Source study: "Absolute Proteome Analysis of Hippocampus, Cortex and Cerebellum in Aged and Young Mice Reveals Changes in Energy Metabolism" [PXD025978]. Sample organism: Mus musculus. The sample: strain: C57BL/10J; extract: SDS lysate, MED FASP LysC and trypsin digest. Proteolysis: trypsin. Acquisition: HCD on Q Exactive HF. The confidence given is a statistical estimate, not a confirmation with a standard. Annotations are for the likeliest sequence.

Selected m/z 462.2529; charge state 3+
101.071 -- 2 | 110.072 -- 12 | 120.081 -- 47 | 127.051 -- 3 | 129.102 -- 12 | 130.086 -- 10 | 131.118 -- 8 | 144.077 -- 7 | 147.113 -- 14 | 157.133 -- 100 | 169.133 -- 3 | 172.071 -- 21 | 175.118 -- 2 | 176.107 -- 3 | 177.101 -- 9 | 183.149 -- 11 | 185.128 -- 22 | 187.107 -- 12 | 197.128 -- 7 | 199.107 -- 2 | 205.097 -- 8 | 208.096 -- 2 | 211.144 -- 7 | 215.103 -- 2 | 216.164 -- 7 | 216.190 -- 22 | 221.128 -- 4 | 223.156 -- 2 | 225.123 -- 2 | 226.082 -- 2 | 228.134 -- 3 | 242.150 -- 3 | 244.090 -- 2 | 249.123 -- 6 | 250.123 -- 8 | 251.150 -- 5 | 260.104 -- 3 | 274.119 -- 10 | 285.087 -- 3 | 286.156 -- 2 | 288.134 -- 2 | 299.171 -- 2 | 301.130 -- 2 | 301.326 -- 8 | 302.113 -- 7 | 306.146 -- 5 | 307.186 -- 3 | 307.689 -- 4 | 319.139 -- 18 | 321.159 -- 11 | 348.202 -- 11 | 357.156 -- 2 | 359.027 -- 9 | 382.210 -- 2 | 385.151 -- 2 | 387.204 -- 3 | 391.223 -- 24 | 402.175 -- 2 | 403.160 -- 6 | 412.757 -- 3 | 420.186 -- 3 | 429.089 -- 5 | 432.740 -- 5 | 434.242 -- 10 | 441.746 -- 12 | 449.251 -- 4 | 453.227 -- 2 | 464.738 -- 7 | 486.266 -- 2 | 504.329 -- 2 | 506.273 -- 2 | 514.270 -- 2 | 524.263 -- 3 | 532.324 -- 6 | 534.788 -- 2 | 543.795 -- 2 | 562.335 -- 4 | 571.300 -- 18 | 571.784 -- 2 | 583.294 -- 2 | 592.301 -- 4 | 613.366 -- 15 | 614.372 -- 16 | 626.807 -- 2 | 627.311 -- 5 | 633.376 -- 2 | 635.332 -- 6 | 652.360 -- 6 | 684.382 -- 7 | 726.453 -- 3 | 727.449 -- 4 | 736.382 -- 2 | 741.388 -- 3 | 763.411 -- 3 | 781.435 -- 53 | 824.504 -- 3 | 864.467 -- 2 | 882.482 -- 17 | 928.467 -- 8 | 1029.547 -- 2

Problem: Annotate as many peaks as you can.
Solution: y1 (147.113), y2 (250.123), y3 (321.159), y4 (434.242), y5 (571.300), y5++ (286.156), y6 (684.382), y7 (781.435), y7++ (391.223), y8 (882.482), y8++ (441.746), y9 (1029.547), y10++ (543.795), b2 (185.128), b3 (299.171), y1-H2O (129.102), y1-NH3 (130.086), y8-H2O (864.467), y8-H2O++ (432.740), y9-H2O++ (506.273), y10-H2O++ (534.788), y11-NH3++ (592.301), a2 (157.133), internal NG-CO (144.077), internal NG (172.071), internal GF-CO (177.101), internal PL-CO (183.149), internal TP (199.107), internal GF (205.097), internal PL (211.144), internal FT-CO (221.128), internal LH-CO (223.156), internal LN (228.134), internal FT (249.123), internal LH (251.150), internal GFT-H2O (288.134), internal GFT (306.146), internal NGF (319.139), internal PLH (348.202), internal NGFT (420.186), internal TPLH (449.251), internal PLHIA (532.324), internal PLHIAC (635.332), immonium H (110.072), immonium F (120.081)

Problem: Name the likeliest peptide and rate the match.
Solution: ALNGFTPLHIACK (prob. 99%)

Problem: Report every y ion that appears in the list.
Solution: y1, y2, y3, y4, y5, y6, y7, y8, y9 and y10.

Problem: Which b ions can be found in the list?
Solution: b2 and b3.